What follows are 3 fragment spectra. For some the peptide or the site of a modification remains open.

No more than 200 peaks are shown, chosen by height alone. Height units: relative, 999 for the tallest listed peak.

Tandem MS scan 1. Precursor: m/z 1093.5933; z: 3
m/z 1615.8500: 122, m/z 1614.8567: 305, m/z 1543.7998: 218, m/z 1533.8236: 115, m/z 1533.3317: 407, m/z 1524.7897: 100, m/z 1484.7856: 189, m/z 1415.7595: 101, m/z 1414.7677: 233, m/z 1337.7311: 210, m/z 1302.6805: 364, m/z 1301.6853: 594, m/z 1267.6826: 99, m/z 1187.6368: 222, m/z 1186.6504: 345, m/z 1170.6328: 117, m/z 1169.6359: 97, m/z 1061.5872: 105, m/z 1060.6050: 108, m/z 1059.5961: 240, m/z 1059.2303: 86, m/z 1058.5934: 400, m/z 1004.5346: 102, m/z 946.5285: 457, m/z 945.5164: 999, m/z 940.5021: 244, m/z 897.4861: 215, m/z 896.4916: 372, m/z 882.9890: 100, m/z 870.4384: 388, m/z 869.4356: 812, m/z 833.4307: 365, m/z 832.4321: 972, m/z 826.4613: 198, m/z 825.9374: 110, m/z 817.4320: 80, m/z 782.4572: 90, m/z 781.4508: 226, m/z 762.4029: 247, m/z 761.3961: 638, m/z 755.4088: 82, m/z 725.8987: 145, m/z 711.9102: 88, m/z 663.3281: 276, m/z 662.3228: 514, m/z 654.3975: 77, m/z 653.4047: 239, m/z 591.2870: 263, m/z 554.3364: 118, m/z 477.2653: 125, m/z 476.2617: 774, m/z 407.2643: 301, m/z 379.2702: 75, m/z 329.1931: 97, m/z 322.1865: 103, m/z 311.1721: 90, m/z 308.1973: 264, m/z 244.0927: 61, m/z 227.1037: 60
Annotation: 329.1931 y3+, 476.2617 y4+, 591.2870 y5+, 662.3228 y6+, 761.3961 y7+, 832.4321 y8+, 945.5164 y9+, 1058.5934 y10+, 1186.6504 y11+, 1301.6853 y12+, 1414.7677 y13+, 1543.7998 y14+, 1614.8567 y15+, 311.1721 b3+, 1169.6359 y11-NH3+, 244.0927 internal QD, 308.1973 internal PPI, 407.2643 internal VPPI, 554.3364 internal PPIVF, 653.4047 internal PPIVFV, 477.2653 y4+ isotope, 663.3281 y6+ isotope, 762.4029 y7+ isotope, 833.4307 y8+ isotope, 1059.5961 y10+ isotope, 1060.6050 y10+ 2nd isotope, 1170.6328 y11-NH3+ isotope, 1302.6805 y12+ isotope, 1415.7595 y13+ isotope, 1615.8500 y15+ isotope
Peptide: NVPPIVFVQDKGNAALAELDQLLAVADFGPR as its M+1 isotope [toss-up, 55%] / NVPPIVFVQDKGN[Deamidated]AALAELDQLLAVADFGPR [long shot, 25%] / NVPPIVFVQ[Deamidated]DKGNAALAELDQLLAVADFGPR [long shot, 5%]
The extra dalton could be deamidation or an isotope peak.

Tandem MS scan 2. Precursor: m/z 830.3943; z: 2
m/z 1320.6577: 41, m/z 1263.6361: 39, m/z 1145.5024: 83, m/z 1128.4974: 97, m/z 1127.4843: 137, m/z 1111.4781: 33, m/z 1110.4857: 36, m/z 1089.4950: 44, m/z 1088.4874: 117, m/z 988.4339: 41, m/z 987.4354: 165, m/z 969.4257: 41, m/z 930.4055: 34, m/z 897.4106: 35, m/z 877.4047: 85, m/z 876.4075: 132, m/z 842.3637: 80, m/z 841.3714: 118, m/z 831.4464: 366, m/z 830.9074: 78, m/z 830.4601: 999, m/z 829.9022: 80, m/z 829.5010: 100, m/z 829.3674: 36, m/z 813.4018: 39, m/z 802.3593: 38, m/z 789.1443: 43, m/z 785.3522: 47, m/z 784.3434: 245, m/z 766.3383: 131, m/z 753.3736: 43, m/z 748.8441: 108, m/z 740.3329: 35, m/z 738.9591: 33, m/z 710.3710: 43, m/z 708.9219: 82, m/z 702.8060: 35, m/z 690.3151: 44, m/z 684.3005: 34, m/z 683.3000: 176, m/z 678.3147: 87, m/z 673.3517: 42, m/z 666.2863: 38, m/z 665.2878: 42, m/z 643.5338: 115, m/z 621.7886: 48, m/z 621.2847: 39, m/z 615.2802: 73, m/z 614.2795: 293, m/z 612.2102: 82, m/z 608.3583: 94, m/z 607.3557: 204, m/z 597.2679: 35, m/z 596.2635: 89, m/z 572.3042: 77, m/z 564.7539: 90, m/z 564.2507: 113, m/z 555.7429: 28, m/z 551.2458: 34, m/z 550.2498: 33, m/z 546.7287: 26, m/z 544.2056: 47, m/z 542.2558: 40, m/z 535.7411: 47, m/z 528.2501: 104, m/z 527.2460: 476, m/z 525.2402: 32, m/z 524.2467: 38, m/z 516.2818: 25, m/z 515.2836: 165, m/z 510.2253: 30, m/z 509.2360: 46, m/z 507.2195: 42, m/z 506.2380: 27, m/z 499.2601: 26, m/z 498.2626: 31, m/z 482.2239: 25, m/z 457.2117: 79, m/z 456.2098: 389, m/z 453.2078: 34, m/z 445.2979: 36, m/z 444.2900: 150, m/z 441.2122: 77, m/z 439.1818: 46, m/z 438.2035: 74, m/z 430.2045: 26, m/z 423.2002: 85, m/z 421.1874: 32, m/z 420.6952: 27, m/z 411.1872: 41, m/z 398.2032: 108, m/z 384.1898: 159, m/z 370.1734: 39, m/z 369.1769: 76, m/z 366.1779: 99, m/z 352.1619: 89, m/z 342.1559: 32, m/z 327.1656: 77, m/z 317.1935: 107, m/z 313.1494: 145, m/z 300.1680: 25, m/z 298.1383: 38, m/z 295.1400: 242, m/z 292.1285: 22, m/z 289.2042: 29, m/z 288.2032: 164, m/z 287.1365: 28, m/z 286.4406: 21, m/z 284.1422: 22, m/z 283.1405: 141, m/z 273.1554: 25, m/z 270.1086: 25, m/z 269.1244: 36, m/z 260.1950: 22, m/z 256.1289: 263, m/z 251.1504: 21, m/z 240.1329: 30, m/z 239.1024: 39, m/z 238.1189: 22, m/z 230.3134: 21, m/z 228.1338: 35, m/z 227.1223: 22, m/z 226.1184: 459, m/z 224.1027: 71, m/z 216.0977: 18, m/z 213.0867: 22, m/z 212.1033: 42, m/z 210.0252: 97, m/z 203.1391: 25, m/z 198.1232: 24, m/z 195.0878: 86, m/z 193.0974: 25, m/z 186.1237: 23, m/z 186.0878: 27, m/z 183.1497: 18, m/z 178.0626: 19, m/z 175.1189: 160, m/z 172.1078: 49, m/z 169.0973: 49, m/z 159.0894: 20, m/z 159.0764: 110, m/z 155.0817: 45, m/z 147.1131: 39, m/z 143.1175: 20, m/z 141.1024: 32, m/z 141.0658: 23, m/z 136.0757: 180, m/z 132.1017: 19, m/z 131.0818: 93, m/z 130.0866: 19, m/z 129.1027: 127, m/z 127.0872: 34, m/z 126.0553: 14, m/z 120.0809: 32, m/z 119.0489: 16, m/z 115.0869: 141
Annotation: 132.1017 y1+, 203.1391 y2+, 515.2836 y5+, 572.3042 y6+, 673.3517 y7+, 159.0764 b1+, 256.1289 b2+, 327.1656 b3+, 456.2098 b4+, 527.2460 b5+, 614.2795 b6+, 802.3593 b8+, 987.4354 b10+, 1088.4874 b11+, 1145.5024 b12+, 238.1189 b2-H2O+, 438.2035 b4-H2O+, 509.2360 b5-H2O+, 596.2635 b6-H2O+, 683.3000 b7-H2O+, 784.3434 b8-H2O+, 841.3714 b9-H2O+, 969.4257 b10-H2O+, 1127.4843 b12-H2O+, 131.0818 a1+, 228.1338 a2+, 269.1244 internal TGQ-H2O, 283.1405 internal GPQ, 287.1365 internal TGQ, 295.1400 internal PQS-H2O, 298.1383 internal PAE, 313.1494 internal PQS, 369.1769 internal PAEA, 370.1734 internal GPQS, 384.1898 internal QTGP, 284.1422 internal GPQ isotope, 457.2117 b4+ isotope, 516.2818 y5+ isotope, 528.2501 b5+ isotope, 597.2679 b6-H2O+ isotope, 615.2802 b6+ isotope, 684.3005 b7-H2O+ isotope, 785.3522 b8-H2O+ isotope, 988.4339 b10+ isotope, 1089.4950 b11+ isotope, 1128.4974 b12-H2O+ isotope
Peptide: [Carbamidomethyl]-TPAEASSTGQTGPQSAL [very likely, 85%] / anything else [long shot, 15%]
Mods: carbamidomethylation on the N-terminus
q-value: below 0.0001

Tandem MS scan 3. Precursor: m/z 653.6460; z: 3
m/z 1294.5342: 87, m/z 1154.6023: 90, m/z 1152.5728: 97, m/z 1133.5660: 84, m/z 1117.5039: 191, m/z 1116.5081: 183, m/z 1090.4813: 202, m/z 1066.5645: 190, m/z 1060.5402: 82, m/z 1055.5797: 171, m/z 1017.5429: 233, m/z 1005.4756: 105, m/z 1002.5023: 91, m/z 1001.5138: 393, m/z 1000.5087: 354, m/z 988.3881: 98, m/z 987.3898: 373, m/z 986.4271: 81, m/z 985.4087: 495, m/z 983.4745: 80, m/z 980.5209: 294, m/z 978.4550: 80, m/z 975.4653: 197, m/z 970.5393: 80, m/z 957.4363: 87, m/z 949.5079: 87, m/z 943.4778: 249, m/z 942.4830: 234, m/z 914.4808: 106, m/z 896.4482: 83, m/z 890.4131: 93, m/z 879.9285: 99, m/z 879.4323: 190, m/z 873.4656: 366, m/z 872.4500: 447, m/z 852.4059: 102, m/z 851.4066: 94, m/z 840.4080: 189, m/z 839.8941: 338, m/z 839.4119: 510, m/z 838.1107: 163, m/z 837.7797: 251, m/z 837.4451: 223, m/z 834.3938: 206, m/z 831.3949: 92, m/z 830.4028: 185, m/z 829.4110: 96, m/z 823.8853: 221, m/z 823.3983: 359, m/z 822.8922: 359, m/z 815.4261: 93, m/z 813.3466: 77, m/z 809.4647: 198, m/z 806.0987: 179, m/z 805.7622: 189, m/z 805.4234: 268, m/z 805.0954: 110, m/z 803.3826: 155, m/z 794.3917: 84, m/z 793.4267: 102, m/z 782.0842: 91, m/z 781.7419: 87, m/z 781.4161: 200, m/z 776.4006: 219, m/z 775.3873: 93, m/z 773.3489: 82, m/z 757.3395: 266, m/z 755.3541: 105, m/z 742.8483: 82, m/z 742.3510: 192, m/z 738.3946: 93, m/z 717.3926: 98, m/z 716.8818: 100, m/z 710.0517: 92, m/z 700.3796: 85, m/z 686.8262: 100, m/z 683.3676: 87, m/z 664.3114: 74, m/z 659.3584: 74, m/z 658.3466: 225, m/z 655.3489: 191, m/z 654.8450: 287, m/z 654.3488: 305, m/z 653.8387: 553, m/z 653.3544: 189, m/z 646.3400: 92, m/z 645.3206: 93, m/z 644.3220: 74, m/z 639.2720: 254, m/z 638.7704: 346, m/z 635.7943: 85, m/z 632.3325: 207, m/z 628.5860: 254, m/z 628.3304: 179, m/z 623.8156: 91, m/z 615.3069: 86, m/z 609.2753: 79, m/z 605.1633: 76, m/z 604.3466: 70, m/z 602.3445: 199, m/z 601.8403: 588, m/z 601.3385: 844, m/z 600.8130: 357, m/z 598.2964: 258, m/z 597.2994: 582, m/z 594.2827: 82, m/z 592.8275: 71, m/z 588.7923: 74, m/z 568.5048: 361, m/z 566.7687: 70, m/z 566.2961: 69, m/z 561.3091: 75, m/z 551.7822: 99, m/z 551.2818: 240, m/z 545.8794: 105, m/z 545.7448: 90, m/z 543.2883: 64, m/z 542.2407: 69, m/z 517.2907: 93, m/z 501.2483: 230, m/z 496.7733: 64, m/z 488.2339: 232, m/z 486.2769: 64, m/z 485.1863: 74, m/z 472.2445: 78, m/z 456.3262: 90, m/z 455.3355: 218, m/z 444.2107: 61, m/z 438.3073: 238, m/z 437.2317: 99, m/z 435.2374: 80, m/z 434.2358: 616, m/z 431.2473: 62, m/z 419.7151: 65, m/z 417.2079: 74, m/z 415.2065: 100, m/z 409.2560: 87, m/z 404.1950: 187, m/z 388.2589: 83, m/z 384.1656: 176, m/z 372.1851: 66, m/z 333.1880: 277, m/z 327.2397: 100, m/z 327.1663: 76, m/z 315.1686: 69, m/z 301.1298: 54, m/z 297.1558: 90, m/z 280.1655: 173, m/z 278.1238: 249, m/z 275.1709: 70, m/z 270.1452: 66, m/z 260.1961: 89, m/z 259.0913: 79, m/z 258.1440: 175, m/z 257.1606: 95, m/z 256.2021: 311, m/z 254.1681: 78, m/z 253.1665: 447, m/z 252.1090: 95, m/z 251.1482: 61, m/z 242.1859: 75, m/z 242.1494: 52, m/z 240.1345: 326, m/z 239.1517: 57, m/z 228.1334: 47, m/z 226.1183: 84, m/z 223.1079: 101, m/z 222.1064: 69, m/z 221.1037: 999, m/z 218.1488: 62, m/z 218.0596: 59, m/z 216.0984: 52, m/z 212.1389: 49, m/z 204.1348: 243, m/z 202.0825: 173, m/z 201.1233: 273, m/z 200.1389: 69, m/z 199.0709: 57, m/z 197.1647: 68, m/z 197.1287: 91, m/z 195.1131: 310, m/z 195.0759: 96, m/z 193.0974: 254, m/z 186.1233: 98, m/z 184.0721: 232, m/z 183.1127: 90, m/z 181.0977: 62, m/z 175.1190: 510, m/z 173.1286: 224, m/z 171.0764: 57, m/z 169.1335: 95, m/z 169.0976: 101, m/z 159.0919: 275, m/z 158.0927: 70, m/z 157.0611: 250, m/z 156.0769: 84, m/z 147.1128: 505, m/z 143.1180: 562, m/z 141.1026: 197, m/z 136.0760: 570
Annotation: 147.1128 y1+, 275.1709 y2+, 388.2589 y3+, 517.2907 y4+, 646.3400 y5+, 775.3873 y6+, 872.4500 y7+, 501.2483 y8++, 1116.5081 y9+, 686.8262 y12++, 794.3917 y14++, 822.8922 y15++, 879.4323 y16++, 202.0825 b2+, 315.1686 b3+, 372.1851 b4+, 257.1606 y2-H2O+, 258.1440 y2-NH3+, 628.3304 y5-H2O+, 983.4745 y8-H2O+, 742.3510 y13-NH3++, 184.0721 b2-H2O+, 297.1558 b3-H2O+, 742.8483 y13-NH3++ isotope, 823.3983 y15++ isotope, 879.9285 y16++ isotope, 1117.5039 y9+ isotope
Peptide: [Carbamidomethyl]-GSLGSQGAKDEPEEELQK [toss-up, 40%] / anything else [toss-up, 60%]

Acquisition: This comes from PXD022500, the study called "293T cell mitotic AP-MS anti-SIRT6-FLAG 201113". Sample organism: Homo sapiens. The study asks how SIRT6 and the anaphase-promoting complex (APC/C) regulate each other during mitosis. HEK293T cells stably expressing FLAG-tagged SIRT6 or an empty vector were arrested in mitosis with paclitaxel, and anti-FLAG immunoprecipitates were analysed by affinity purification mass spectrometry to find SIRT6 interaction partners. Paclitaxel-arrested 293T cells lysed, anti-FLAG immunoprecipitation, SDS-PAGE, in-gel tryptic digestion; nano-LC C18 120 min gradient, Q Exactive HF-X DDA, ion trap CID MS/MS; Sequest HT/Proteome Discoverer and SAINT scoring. Sample details: strain: HEK293T; material: cells; treatment: paclitaxel (mitotic arrest); time: mitosis; medium: DMEM with 10% fetal bovine serum; extract: anti-FLAG immunoprecipitation, in-gel digest. Protein digestion was performed with trypsin. Ion dissociation was performed by HCD.